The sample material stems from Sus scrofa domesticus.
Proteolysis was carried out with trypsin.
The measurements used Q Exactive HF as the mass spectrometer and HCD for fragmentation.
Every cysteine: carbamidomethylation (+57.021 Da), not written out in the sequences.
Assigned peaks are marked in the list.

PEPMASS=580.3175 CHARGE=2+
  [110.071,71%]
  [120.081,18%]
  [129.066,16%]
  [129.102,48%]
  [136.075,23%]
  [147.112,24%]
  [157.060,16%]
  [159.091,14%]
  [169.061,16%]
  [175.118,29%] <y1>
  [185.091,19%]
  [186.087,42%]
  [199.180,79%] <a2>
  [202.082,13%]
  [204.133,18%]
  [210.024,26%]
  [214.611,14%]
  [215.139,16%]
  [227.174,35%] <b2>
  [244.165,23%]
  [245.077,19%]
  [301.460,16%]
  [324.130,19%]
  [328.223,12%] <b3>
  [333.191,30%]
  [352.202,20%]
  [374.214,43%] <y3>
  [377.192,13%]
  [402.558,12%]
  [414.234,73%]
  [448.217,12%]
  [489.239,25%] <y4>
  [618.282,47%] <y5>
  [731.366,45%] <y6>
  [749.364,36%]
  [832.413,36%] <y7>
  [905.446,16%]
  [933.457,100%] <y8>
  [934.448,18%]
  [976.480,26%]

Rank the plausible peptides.
1. LLTTLEDAQR | almost certain

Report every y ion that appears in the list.
y1, y3, y4, y5, y6, y7 and y8.

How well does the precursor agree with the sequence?
m/z calculated: 580.3195. Resulting error: -3.5 ppm.

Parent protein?
Kynurenine formamidase (AFMID, A0A480L247), residues 222 to 231; the same sequence is also encoded elsewhere (other genes: 4).